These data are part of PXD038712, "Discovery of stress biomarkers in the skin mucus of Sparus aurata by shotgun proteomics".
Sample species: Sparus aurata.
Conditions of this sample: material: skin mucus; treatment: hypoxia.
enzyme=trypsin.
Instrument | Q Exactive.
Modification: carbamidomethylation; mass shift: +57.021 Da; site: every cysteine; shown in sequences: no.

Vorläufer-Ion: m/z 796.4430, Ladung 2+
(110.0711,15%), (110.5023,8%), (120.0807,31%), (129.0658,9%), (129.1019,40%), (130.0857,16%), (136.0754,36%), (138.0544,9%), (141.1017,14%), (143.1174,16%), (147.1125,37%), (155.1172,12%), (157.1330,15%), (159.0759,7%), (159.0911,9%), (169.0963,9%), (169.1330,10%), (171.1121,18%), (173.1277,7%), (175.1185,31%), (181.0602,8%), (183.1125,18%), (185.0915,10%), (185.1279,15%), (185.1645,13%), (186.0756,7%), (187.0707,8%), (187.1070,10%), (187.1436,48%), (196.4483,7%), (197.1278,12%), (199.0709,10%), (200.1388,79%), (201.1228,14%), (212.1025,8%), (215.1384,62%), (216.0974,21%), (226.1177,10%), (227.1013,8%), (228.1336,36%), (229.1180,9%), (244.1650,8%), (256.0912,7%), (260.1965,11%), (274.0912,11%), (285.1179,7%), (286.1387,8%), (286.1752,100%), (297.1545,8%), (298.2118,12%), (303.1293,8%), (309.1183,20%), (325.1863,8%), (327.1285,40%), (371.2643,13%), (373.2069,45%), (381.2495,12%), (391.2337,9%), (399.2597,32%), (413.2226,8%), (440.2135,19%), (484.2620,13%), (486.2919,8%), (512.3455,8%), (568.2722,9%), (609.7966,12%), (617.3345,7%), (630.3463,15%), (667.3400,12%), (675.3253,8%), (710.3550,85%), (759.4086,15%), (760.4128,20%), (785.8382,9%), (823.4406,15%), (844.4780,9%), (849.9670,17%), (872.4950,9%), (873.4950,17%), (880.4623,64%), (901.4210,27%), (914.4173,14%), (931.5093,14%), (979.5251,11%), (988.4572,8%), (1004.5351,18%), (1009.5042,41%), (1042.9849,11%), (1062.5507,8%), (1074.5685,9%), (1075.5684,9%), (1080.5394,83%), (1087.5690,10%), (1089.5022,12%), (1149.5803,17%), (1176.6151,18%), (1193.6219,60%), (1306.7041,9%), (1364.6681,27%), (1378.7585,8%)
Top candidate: TIAIIAEGIPEAHTR
Conf.: 99%
Calculated monoisotopic mass: 1590.8730 Da
Mass error: -0.9 ppm
Share of listed intensity explained: 38%
Bonds covered: 11 of 14
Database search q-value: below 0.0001
Taxon: Sparus aurata
Order not shown by the fragments: T1-I2, P10-E11, H13-T14
Assigned peaks: immonium H = 110.0711; y1 = 175.1185; a2 = 187.1436; b2-H2O = 197.1278; b2 = 215.1384; b3 = 286.1752; internal IAI = 298.2118; a4 = 371.2643; b4-H2O = 381.2495; b4 = 399.2597; y3 = 413.2226; y4 = 484.2620; b5 = 512.3455; y6 = 710.3550; y7 = 823.4406; y8 = 880.4623; y9 = 1009.5042; y10 = 1080.5394; y11 = 1193.6219; y12 = 1306.7041
Likely co-fragmented peptide: LGDQTAMIAANLQSR [z=2] - b2 = 171.1121; b3 = 286.1387; y5 = 617.3345; y7 = 759.4086; y8 = 872.4950; y10 = 1074.5685